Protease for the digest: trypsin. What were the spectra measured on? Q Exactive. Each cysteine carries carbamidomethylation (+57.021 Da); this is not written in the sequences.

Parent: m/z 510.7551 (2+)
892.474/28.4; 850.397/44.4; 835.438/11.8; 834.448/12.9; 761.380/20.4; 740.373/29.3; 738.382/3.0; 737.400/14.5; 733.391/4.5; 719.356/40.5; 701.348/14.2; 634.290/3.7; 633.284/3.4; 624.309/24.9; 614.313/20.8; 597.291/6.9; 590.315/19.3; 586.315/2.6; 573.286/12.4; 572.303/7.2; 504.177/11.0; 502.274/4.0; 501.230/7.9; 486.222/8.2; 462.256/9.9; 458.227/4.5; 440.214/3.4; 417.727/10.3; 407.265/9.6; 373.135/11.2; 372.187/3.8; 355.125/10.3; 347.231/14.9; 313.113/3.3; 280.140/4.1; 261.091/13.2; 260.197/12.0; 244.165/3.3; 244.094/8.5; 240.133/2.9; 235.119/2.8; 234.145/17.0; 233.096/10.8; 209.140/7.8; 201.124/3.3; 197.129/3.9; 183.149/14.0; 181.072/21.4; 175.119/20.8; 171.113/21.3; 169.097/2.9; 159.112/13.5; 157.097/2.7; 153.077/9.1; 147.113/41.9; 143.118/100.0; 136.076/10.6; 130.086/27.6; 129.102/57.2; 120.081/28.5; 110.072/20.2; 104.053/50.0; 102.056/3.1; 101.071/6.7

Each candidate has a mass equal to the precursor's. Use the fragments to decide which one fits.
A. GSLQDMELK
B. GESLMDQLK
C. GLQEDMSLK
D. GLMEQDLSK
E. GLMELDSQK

D; GLMEQDLSK. Matched b and y ions per candidate: 3 for A, 4 for B, 5 for C, 8 for D and 5 for E.

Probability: 0.99
Ions assigned: 143.118: a2, 129.102: y1-H2O, 104.053: immonium M, 850.397: y7, 147.113: y1, 719.356: y6, 130.086: y1-NH3, 171.113: b2, 590.315: y5, 234.145: y2, 347.231: y3, 701.348: y6-H2O, 261.091: internal ME, 573.286: y5-NH3, 373.135: internal EQD, 504.177: internal MEQD, 233.096: internal ME-CO, 355.125: internal EQD-H2O, 462.256: y4, 244.094: internal QD, 486.222: internal EQDL, 572.303: y5-H2O, 101.071: immonium Q, 201.124: internal LS, 102.056: immonium E